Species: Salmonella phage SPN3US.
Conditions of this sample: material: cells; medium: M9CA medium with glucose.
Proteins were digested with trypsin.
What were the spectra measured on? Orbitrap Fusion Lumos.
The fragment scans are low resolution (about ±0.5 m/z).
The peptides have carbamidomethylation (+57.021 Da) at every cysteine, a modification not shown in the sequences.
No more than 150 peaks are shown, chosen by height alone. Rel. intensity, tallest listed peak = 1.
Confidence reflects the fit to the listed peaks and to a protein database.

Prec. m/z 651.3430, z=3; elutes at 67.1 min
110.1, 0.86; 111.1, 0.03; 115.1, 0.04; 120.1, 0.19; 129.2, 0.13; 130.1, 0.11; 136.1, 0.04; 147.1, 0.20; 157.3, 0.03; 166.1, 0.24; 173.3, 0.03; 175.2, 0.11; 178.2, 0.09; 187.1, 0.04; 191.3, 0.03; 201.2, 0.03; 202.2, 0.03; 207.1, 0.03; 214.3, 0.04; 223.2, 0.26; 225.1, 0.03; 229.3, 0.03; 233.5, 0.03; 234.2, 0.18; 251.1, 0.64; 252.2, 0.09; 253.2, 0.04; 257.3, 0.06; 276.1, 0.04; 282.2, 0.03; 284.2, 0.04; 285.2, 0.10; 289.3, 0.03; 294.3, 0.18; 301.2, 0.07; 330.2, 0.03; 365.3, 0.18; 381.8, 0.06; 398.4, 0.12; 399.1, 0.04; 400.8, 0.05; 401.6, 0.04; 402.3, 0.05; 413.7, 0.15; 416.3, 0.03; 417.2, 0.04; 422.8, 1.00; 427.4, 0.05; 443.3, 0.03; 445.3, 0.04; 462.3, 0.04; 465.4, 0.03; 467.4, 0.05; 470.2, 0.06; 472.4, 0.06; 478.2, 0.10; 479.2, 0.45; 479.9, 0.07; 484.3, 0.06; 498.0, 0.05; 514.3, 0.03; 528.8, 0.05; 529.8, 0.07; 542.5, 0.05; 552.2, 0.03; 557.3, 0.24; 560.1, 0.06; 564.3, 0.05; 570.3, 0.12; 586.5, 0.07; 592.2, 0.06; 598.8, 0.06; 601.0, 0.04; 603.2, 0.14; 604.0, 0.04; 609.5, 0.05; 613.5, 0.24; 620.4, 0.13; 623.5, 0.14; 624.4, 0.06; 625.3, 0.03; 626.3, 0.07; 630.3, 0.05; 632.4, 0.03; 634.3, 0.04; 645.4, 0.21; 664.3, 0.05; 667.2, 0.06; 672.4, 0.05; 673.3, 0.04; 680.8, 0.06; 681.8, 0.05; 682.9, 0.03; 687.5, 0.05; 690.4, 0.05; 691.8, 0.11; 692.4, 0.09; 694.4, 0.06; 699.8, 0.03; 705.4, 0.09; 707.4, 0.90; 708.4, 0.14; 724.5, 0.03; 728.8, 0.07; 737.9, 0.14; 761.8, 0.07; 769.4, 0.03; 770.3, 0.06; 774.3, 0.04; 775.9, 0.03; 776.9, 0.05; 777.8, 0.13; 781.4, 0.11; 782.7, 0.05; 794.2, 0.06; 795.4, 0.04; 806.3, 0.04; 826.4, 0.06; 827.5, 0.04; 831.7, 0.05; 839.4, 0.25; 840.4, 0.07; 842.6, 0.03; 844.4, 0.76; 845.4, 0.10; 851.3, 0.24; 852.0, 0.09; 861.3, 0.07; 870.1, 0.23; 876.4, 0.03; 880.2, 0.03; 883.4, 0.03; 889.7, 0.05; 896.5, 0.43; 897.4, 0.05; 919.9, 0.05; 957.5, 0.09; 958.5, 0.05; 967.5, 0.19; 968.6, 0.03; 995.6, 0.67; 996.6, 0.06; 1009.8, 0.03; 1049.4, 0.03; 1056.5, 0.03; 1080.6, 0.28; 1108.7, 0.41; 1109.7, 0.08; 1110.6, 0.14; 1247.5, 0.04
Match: GGVSLRPGDGVIHSW[+31.9898]LNR, probability 90%
Calculated mass: 1951.0024 Da; Precursor error: +2.4 ppm; Share of listed intensity explained: 49%; Precursor neutral mass: 1951.007 Da; Order taken from the database: L5-R6, P7-G8
Fragment annotation: 110.1 (imm(H)), 115.1 (b2), 175.2 (y1), 289.3 (y2), 301.2 (b4), 402.3 (y3), 422.8 (y6++), 479.2 (y7++), 557.3 (y9++), 570.3 (b6), 603.2 (y4-NH3), 613.5 (y16+++), 620.4 (y4), 623.5 (b13++), 645.4 (p-H2O+++), 691.8 (y12++), 707.4 (y5), 708.4 (y5 isotope), 724.5 (b8), 839.4 (b9), 840.4 (b9 isotope), 844.4 (y6), 845.4 (y6 isotope), 870.1 (y15++), 896.5 (b10), 897.4 (b10 isotope), 957.5 (y7), 958.5 (y7 isotope), 995.6 (b11), 996.6 (b11 isotope), 1056.5 (y8), 1108.7 (b12), 1109.7 (b12 isotope)